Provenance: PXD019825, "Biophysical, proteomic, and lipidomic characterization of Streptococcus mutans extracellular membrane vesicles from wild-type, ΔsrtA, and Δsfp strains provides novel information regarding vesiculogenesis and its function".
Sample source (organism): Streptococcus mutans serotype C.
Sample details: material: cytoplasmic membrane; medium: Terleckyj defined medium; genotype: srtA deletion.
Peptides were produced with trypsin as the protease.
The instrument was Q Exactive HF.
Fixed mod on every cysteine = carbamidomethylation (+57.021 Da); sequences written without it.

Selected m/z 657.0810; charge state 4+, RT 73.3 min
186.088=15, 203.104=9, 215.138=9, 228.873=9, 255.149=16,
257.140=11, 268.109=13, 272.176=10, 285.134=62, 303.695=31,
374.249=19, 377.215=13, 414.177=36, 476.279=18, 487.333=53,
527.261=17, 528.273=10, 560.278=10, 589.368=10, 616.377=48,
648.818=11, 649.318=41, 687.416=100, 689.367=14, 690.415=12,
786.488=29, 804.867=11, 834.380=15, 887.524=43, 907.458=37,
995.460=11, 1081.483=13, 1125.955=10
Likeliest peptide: FHELPKEFEYTEGMTVAEIAKR
How sure: 90%
Next best: n/a
Mods: none; Elemental formula: C119H181N29O36S; Theoretical neutral mass: 2624.2945 Da; Bonds covered: 9 of 21; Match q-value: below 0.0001; Protein match: Translation initiation factor IF-2 (infB, Q8DVP9); Residues: 328-349
Labelled peaks: 687.416 y6, 285.134 b2, 487.333 y4, 616.377 y5, 887.524 y8, 414.177 b3, 786.488 y7, 374.249 y3, 527.261 b4, 257.140 a2
Likely co-fragmented peptide: VTDPIM[+15.9949]ASTMGCTLVTTR, 3+, precursor 657.32. Ions: 377.215 y3, 476.279 y4, 589.368 y5, 690.415 y6